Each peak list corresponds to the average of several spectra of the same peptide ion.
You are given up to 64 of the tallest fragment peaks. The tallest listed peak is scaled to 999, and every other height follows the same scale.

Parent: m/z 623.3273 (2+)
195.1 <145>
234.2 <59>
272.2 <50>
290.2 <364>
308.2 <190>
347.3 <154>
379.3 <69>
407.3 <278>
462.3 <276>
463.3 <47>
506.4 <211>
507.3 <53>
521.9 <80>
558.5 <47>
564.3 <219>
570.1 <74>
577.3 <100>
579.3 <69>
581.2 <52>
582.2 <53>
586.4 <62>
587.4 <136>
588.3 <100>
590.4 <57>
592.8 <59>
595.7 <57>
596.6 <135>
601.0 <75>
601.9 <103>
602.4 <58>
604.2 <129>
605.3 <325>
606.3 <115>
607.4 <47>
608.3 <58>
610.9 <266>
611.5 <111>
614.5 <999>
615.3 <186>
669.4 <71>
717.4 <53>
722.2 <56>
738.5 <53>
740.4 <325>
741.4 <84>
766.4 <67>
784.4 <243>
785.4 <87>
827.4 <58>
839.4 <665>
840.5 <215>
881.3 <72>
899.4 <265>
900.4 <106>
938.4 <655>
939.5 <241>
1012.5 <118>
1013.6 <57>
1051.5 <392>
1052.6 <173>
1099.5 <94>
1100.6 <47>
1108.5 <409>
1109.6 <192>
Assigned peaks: {"234.2": "y2", "347.3": "y3", "462.3": "y4", "577.3": "y5", "740.4": "y6", "839.4": "y7", "938.4": "y8", "1051.5": "y9", "1108.5": "y10", "195.1": "b2", "308.2": "b3", "407.3": "b4", "506.4": "b5", "669.4": "b6", "784.4": "b7", "899.4": "b8", "1012.5": "b9", "1099.5": "b10", "290.2": "b3-H2O", "766.4": "b7-H2O", "379.3": "a4", "614.5": "precursor-H2O++", "463.3": "y4 isotope", "507.3": "b5 isotope", "741.4": "y6 isotope", "785.4": "b7 isotope", "840.5": "y7 isotope", "900.4": "b8 isotope", "939.5": "y8 isotope", "1013.6": "b9 isotope", "1052.6": "y9 isotope", "1100.6": "b10 isotope", "1109.6": "y10 isotope"}
Top candidate: HGLVVYDDLSK
Certainty: 99%
Other possibilities: none
PTMs: none
Theoretical neutral mass: 1244.6401 Da
Stretches of unproven order: none

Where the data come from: The sample material stems from Schizosaccharomyces pombe. The technique used to fragment the peptides was CID. MS2 resolution: low (0.5 m/z tolerance).